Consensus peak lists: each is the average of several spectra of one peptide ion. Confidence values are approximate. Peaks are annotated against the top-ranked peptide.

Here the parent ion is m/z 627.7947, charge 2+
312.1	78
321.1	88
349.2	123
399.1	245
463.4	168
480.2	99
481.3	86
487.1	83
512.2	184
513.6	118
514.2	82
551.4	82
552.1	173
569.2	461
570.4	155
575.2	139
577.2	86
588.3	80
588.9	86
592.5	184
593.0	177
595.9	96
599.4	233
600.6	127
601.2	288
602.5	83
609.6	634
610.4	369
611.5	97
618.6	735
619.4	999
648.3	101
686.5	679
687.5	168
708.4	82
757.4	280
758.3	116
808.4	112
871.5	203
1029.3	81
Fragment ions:
precursor-H2O++ 618.6
y(6)+ 686.5
b(6)+ 569.2
y(7)+ 757.4
y(3)+ 399.1
y(5)+ 599.4
y(8)+ 871.5
y(4)+ 512.2
y(6)+ 13C 687.5
y(7)+ 13C 758.3
b(5)-H2O+ 480.2
y(9)++ 487.1
y(10)+ 1029.3
y(2)+ 312.1
Putative peptide: Q[Gln->pyro-Glu]NGTNASSLSHR (confident)
Monoisotopic mass: 1253.5749 Da
Bond coverage: 9 of 11

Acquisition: The sample was prepared from Schizosaccharomyces pombe. Fragmentation | CID. The fragment scans are low resolution (about ±0.5 m/z).